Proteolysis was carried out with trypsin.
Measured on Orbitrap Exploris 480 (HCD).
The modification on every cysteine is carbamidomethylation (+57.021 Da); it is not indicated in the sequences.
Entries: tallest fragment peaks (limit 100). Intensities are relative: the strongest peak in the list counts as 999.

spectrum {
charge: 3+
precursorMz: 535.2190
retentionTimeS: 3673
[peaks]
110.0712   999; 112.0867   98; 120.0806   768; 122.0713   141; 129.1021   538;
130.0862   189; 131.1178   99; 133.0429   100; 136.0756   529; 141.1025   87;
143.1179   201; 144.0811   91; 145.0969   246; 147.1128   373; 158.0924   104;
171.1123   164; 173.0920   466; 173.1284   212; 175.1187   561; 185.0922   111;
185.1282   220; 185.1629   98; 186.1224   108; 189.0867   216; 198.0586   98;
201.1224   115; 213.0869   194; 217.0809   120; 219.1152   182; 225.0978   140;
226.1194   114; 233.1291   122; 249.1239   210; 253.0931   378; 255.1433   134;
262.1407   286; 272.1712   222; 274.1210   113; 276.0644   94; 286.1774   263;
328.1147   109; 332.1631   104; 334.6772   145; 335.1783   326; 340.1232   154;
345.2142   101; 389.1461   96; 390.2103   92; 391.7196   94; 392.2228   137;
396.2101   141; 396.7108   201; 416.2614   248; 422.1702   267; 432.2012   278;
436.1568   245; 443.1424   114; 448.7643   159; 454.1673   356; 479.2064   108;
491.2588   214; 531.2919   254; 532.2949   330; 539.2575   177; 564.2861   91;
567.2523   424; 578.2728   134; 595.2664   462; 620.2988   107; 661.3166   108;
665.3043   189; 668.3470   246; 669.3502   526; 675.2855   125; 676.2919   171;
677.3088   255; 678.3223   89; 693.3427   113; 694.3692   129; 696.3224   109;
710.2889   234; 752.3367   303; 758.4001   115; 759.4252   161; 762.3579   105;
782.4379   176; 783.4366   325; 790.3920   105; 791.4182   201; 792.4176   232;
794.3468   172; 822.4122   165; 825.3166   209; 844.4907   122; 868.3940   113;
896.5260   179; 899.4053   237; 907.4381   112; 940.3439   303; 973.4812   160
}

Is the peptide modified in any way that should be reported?
No, none to report.

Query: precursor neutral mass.
Using (m/z − 1.00728) × 3, the mass is 1602.635 Da.

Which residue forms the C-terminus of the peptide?
R = arginine.

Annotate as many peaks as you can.
175.1187 = y1 +R, 272.1712 = y2 +P, 432.2012 = y3 +C, 595.2664 = y4 +Y, 710.2889 = y5 +D, 825.3166 = y6 +D, 940.3439 = y7 +D, 253.0931 = b2 +DH, 340.1232 = b3 +S, 454.1673 = b4 +N, 567.2523 = b5 +L, 158.0924 = y1-NH3, 255.1433 = y2-NH3, 436.1568 = b4-H2O, 225.0978 = a2, 539.2575 = a5, 328.1147 = internal PDD, 443.1424 = internal PDDD, 110.0712 = imm H, 112.0867 = imm R-NH3, 133.0429 = imm C(cam), 136.0756 = imm Y

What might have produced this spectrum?
DHSNLPDDDYCPR - 99%

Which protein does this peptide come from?
Tyrosine-protein kinase BAZ1B (Baz1b, Q9Z277), residues 944 to 956.

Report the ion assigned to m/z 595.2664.
m/z 595.2664 corresponds to y4, i.e. the last 4 residues (YCPR), charge 1+.

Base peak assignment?
Assignment for m/z 110.0712: imm H, i.e. the immonium ion of histidine.

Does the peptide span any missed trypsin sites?
There are none.